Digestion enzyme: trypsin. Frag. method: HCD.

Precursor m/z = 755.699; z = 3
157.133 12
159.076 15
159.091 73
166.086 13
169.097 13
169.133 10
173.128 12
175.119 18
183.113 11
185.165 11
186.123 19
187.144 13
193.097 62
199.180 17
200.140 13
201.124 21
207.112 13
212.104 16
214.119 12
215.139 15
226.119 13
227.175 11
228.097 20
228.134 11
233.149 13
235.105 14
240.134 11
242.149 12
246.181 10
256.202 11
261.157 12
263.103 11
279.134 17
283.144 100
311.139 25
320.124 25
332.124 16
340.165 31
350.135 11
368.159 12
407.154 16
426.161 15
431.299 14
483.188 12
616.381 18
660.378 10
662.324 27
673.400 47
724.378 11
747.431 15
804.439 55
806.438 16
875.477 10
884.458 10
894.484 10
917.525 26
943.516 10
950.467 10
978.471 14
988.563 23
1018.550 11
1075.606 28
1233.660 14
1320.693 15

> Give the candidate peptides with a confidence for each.
1. YFDSFGDLSSASAIMGNAK(cam)VK, fairly confident

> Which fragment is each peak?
{"y2": 246.181, "y3": 431.299, "y5": 616.381, "y6": 673.400, "y7": 804.439, "y8": 917.525, "y9": 988.563, "y10": 1075.606, "y12": 1233.660, "y13": 1320.693, "b2": 311.139, "b3": 426.161, "a2": 283.144, "FGD internal": 320.124, "FDS-H2O internal": 332.124, "FDS internal": 350.135, "DSFG internal": 407.154}